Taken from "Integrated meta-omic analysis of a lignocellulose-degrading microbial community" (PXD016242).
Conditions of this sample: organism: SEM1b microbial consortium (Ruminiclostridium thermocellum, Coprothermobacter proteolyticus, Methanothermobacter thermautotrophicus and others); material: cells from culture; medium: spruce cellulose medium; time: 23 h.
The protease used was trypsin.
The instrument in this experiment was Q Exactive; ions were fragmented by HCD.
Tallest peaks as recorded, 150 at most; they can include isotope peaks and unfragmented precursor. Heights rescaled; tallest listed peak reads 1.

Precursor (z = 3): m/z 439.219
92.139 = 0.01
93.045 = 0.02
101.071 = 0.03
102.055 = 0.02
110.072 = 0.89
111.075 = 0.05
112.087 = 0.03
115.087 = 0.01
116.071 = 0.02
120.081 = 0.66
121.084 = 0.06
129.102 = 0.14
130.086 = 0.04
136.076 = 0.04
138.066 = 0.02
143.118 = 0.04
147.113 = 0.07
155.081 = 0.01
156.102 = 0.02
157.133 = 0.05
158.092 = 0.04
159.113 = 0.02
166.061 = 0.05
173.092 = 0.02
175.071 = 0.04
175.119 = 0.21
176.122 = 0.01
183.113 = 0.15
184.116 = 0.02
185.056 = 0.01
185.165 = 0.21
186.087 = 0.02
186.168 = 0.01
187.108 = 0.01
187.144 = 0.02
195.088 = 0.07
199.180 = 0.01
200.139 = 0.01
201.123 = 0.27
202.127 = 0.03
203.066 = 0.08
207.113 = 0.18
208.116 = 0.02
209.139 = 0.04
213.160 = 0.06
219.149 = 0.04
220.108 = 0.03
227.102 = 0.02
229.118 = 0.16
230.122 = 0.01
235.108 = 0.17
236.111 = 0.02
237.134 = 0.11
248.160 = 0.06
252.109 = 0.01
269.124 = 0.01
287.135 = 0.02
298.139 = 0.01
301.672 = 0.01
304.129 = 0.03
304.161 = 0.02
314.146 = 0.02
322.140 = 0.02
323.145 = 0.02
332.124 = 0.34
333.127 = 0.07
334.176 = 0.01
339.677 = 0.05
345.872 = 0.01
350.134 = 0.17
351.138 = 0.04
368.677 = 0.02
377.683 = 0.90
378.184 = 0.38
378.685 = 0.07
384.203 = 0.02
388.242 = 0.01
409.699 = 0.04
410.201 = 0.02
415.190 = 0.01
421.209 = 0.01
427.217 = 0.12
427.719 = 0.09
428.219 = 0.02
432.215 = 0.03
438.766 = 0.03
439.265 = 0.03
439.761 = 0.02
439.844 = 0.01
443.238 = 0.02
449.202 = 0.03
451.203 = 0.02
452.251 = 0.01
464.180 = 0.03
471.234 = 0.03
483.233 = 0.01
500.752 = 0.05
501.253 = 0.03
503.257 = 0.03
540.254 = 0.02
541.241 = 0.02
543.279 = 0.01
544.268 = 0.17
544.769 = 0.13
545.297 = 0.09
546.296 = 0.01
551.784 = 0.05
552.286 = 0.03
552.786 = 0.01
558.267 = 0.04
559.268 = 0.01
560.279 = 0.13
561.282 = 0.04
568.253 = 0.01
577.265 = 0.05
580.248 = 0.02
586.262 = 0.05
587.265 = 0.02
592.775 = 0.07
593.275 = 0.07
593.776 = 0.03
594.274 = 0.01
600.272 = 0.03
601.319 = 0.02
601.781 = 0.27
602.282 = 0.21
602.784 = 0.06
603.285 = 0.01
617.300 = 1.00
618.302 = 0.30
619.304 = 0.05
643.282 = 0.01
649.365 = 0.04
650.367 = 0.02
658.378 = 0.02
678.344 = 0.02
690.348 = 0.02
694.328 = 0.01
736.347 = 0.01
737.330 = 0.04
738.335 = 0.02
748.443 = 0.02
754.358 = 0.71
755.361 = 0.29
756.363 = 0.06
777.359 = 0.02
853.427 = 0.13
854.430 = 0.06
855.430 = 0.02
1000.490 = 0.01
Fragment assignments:
617.300 → y6
377.683 → y7 2+
110.072 → immonium H
754.358 → y7
120.081 → immonium F
378.184 → y7 2+ 13C
332.124 → internal-DSF-H2O
618.302 → y6 13C
755.361 → y7 13C
201.123 → a2
601.781 → y11 2+
175.119 → y1
602.282 → y11 2+ 13C
207.113 → internal-SF-CO
544.268 → y10 2+
235.108 → internal-SF
350.134 → internal-DSF
229.118 → b2
544.769 → y10 2+ 13C
560.279 → y5
853.427 → y8
427.217 → y8 2+
237.134 → internal-VH
427.719 → y8 2+ 13C
203.066 → internal-DS
378.685 → y7 2+ 13C2
195.088 → internal-HG
592.775 → y11-H2O 2+
333.127 → internal-DSF-H2O 13C
593.275 → y11-H2O 2+ 13C
602.784 → y11 2+ 13C2
854.430 → y8 13C
756.363 → y7 13C2
121.084 → immonium F 13C
111.075 → immonium H 13C
619.304 → y6 13C2
500.752 → y9 2+
209.139 → internal-VH-CO
158.092 → y1-NH3
561.282 → y5 13C
175.071 → internal-DS-CO
737.330 → y7-NH3
351.138 → internal-DSF 13C
501.253 → y9 2+ 13C
600.272 → y6-NH3
593.776 → y11-H2O 2+ 13C2
471.234 → internal-SFVH
112.087 → immonium R-NH3
101.071 → immonium Q
202.127 → a2 13C
449.202 → internal-DSFV
432.215 → y3
503.257 → y4
186.087 → internal-GGA
208.116 → internal-SF-CO 13C
304.161 → y2
428.219 → y8 2+ 13C2
102.055 → immonium E
368.677 → y7-H2O 2+
314.146 → internal-GGAQ
384.203 → internal-FVH
236.111 → internal-SF 13C
855.430 → y8 13C2
287.135 → y2-NH3
738.335 → y7-NH3 13C
323.145 → internal-HGGA
334.176 → internal-SFV
252.109 → internal-HGG
603.285 → y11 2+ 13C3
185.056 → internal-DS-H2O
415.190 → y3-NH3
176.122 → y1 13C
298.139 → b3-H2O
736.347 → y7-H2O
1000.490 → y9
230.122 → b2 13C
594.274 → y11-H2O 2+ 13C3
Call: IDSFVHGGAQER
Est. probability: 99%
PTMs: none; Chemical formula: C56H86N18O19; Theoretical neutral mass: 1314.6317 Da; Cleavages seen: 11 of 11; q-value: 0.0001; Source protein: Cysteine desulfurase IscS (iscS1, L7VQR6); Organism: Thermoclostridium stercorarium; Precursor neutral mass: 1314.635 Da; Order taken from the database: none